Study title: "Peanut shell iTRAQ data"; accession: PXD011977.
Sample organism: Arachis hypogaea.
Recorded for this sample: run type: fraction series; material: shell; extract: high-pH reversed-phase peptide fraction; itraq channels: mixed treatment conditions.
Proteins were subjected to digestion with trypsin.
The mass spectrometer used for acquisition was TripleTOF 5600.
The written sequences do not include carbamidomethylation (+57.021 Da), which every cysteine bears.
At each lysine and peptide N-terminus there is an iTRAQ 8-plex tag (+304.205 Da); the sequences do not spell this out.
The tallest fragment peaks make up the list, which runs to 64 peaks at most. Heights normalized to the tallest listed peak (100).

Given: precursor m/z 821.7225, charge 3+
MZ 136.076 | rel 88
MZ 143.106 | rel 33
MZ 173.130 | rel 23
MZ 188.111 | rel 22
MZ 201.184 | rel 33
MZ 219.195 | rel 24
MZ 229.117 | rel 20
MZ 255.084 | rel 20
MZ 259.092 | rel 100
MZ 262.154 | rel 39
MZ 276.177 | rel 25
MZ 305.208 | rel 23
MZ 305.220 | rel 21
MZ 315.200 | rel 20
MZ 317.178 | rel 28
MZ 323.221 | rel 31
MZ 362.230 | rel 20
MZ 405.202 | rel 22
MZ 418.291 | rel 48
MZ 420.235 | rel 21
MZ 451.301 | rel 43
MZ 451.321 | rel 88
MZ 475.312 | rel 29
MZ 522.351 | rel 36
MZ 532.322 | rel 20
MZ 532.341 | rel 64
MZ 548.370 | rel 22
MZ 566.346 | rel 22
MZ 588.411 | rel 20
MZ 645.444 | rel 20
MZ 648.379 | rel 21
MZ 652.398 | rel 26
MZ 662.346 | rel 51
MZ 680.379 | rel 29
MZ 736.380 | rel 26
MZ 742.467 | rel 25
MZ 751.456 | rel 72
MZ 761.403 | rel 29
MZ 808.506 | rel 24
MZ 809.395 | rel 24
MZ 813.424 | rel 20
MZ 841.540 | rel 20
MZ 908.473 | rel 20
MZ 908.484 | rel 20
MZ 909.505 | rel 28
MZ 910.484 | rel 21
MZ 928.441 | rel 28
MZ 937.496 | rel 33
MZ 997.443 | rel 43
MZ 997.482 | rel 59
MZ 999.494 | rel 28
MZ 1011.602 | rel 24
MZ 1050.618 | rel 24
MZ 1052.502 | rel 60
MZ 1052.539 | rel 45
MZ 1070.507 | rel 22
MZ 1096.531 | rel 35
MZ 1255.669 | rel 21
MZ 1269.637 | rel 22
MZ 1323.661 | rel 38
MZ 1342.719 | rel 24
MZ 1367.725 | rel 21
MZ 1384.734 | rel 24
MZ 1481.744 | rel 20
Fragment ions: 262.154: y2 +SR; 809.395: y7; 405.202: y7(2+); 997.443: y9 +ST; 1096.531: y10 +V; 362.230: b1 +G; 475.312: b2 +I; 588.411: b3 +L; 645.444: b4 +G; 808.506: b5 +Y; 909.505: b6 +T; 1367.725: b10; 136.076: imm. Y; 305.220: whole tag
First choice: GILGYTEDDVVSTDFLGDSR (prob. 99%)
Elemental formula: C100[13C]7H167N26[15N]O39
Calculated mass: 2462.2120 Da
Cleavages seen: 10 of 19
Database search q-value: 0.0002
Residues whose order the peaks leave open: E7-V10, S12-T13, D14-D18, S19-R20